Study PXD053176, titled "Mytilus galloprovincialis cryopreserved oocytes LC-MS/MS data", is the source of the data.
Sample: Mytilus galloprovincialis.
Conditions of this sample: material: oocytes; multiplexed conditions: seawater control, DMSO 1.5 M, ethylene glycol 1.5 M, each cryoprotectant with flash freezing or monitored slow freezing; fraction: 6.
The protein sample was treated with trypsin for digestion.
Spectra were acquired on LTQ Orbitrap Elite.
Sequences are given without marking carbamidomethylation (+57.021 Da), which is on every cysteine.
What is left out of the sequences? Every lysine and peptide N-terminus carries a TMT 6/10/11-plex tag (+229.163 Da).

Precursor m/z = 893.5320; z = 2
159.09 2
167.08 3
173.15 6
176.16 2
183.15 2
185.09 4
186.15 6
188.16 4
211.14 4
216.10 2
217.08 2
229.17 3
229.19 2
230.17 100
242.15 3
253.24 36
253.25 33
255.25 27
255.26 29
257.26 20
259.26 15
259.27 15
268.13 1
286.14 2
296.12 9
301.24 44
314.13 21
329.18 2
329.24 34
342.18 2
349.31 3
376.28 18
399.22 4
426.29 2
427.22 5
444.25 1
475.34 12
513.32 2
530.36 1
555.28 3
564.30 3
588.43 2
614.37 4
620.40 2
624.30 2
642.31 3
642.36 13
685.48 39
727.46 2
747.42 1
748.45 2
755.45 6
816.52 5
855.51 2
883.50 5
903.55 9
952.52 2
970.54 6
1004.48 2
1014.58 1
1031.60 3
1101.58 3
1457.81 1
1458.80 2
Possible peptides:
1. VPSEIQSMPLVK [99%]
Molecular formula: C75[13C]8H142N16[15N]2O22S
Mass error: +1.0 ppm
Bond coverage: 11 of 11
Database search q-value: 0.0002
Stretches of unproven order: none
Fragment annotation:
159.09 2 none
167.08 3 none
173.15 6 none
176.16 2 none
183.15 2 none
185.09 4 none
186.15 6 none
188.16 4 none
211.14 4 none
216.10 2 none
217.08 2 none
229.17 3 none
229.19 2 none
230.17 100 cleaved tag
242.15 3 none
253.24 36 none
253.25 33 none
255.25 27 none
255.26 29 none
257.26 20 none
259.26 15 none
259.27 15 none
268.13 1 none
286.14 2 none
296.12 9 PSE-H2O internal
301.24 44 a1
314.13 21 PSE internal
329.18 2 IQS internal
329.24 34 b1
342.18 2 MPL internal
349.31 3 none
376.28 18 y1
399.22 4 none
426.29 2 b2
427.22 5 PSEI internal
444.25 1 none
475.34 12 y2
513.32 2 b3
530.36 1 none
555.28 3 PSEIQ internal
564.30 3 none
588.43 2 y3
614.37 4 a4
620.40 2 none
624.30 2 none
642.31 3 PSEIQS internal
642.36 13 b4
685.48 39 y4
727.46 2 a5
747.42 1 none
748.45 2 none
755.45 6 b5
816.52 5 y5
855.51 2 a6
883.50 5 b6
903.55 9 y6
952.52 2 b7-H2O
970.54 6 b7
1004.48 2 none
1014.58 1 y7-NH3
1031.60 3 y7
1101.58 3 b8
1457.81 1 y11
1458.80 2 none